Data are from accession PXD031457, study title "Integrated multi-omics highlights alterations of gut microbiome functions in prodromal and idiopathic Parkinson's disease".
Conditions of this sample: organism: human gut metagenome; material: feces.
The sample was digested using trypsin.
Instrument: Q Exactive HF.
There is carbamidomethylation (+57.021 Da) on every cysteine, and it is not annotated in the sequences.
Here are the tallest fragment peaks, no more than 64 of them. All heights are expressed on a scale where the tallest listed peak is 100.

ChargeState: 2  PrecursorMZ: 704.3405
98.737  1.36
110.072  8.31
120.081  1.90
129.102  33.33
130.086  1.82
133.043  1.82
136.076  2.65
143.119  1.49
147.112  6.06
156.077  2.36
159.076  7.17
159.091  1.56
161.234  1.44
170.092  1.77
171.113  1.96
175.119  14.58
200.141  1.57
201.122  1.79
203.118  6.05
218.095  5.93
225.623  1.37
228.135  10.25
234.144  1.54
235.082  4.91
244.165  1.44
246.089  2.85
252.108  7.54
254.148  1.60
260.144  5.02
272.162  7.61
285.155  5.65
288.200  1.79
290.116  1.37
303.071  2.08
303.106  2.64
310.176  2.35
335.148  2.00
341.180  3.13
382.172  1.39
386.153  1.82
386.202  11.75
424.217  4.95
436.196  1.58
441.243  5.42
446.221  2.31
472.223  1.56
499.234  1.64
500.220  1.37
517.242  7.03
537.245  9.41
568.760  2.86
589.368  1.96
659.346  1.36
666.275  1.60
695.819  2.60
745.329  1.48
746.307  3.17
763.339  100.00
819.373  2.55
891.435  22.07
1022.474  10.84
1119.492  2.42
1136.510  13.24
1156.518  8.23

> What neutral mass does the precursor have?
1406.666 Da. Working: subtract the proton mass 1.00728 from the m/z, then multiply by 2.

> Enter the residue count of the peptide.
12 residues.

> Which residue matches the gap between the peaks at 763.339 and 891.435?
The observed gap, 128.096, agrees with the residue mass of lysine (K), 128.095.

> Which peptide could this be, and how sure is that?
1) TGINMKPETTCR | 99%

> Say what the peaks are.
175.119 -> y1 +R, 335.148 -> y2 +C, 436.196 -> y3 +T, 537.245 -> y4 +T, 763.339 -> y6 +PE, 382.172 -> y6++, 891.435 -> y7 +K, 446.221 -> y7++, 1022.474 -> y8 +M, 1136.510 -> y9 +N, 568.760 -> y9++, 159.076 -> b2 +TG, 272.162 -> b3 +I, 386.202 -> b4 +N, 517.242 -> b5 +M, 745.329 -> y6-H2O, 746.307 -> y6-NH3, 1119.492 -> y9-NH3, 254.148 -> b3-H2O, 499.234 -> b5-H2O, 500.220 -> b5-NH3, 244.165 -> a3, 695.819 -> precursor-NH3++, 143.119 -> int. GI-CO, 171.113 -> int. GI, 200.141 -> int. IN-CO, 218.095 -> int. NM-CO, 228.135 -> int. IN, 246.089 -> int. NM, 260.144 -> int. MK, 285.155 -> int. GIN, 133.043 -> immonium C(cam)

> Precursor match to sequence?
Compared with the calculated m/z (704.3396), the error amounts to +1.3 ppm.

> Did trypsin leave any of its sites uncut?
No, none.

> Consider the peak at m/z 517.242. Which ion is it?
The m/z 517.242 peak is b5, meaning the first 5 residues (TGINM), charge 1+.